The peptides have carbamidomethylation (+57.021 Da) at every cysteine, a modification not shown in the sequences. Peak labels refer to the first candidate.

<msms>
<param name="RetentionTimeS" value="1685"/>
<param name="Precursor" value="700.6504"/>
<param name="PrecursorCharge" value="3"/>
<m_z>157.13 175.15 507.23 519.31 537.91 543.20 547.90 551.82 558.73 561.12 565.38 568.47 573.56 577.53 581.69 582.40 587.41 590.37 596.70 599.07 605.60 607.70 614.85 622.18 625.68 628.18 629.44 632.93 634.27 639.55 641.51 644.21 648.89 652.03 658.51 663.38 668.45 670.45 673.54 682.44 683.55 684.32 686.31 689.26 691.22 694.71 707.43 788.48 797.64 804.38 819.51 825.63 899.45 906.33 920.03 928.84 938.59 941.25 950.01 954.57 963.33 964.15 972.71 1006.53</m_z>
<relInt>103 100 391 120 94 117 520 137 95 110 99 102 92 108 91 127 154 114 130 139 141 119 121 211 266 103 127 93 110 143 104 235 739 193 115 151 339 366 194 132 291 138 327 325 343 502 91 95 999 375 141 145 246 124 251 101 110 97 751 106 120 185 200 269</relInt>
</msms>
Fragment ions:
* 175.15 = y1 +R
* 507.23 = y5
* 622.18 = y6 +D
* 938.59 = y9 +SQT
* 547.90 = y10++ +R
* 648.89 = y12++ +SD
* 804.38 = b7
* 581.69 = b10++ +SDR
* 797.64 = b14++
* 920.03 = b17++ +SSA
* 963.33 = b18++ +S
* 788.48 = b14-H2O++
* 954.57 = b18-H2O++
* 157.13 = a2 or y1-H2O
* 605.60 = y11++ or y16+++
* 689.26 = b6 or b12++
* 694.71 = precursor-H2O+++
Putative IDs:
#1 AITCSRDSDRSQTDSSASR [high, 99%]
Monoisotopic mass: 2098.9298 Da
Precursor mass error: -0.2 ppm
Intensity explained: 39%
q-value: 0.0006
Stretches of unproven order: A1-D7, S8-D9, S11-T13, S15-A17

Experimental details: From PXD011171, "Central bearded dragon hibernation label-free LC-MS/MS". Organism of origin: Pogona vitticeps. The protease here was trypsin. Instrument = Orbitrap Fusion Lumos. Fragment masses are of low resolution, good to about 0.5 m/z.